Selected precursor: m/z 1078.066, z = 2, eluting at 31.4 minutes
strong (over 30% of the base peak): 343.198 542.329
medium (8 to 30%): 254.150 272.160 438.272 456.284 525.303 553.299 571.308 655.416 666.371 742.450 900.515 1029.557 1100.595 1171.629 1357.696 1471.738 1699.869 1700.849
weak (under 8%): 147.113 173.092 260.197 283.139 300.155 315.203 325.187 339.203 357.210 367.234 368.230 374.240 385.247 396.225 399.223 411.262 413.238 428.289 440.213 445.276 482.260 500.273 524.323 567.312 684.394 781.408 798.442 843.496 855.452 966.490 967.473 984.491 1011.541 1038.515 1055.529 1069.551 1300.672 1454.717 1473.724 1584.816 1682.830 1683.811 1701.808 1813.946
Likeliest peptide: ATVAIDLNGEAAEGTSLPANLK
Est. probability: 0.99
Modified residues: none | Chemical formula: C92H155N25O34 | Explained intensity: 87% | Bond coverage: 20 of 21 | Protein match: PEP-CTERM protein-sorting domain-containing protein (Amuc_1266, B2URK6) | Species: Akkermansia muciniphila | Stretches of unproven order: A1-T2
Matched peaks: 147.113: y1, 173.092: b2, 254.150: b3-H2O, 260.197: y2, 272.160: b3, 283.139: int PAN, 300.155: int AID, 315.203: a4, 325.187: b4-H2O, 343.198: b4, 357.210: y3-NH3, 374.240: y3, 385.247: int TVAI, 396.225: int LPAN, 399.223: int VAID, 413.238: int AIDL, 428.289: a5, 438.272: b5-H2O, 445.276: y4, 456.284: b5, 525.303: y5-NH3, 542.329: y5, 553.299: b6-H2O, 571.308: b6, 655.416: y6, 684.394: b7, 742.450: y7, 781.408: b8-NH3, 798.442: b8, 843.496: y8, 855.452: b9, 900.515: y9, 966.490: b10-H2O, 967.473: b10-NH3, 984.491: b10, 1011.541: y10-H2O, 1029.557: y10, 1038.515: b11-NH3, 1055.529: b11, 1069.551: prec-NH3 2+, 1100.595: y11, 1171.629: y12, 1300.672: y13, 1357.696: y14, 1454.717: y15-NH3, 1471.738: y15, 1584.816: y16, 1682.830: y17-NH3

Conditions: Organism: Akkermansia muciniphila ATCC BAA-835. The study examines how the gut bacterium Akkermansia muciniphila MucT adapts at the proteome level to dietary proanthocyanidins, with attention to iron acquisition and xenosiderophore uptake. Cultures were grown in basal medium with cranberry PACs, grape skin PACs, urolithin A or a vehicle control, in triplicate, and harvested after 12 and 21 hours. Conditions of this sample: strain: MucT (ATCC BAA-835); material: cells; medium: basal medium; treatment: vehicle control; time: 21 h. Peptides were produced with trypsin as the protease. Acquired on Orbitrap Exploris 480 with HCD.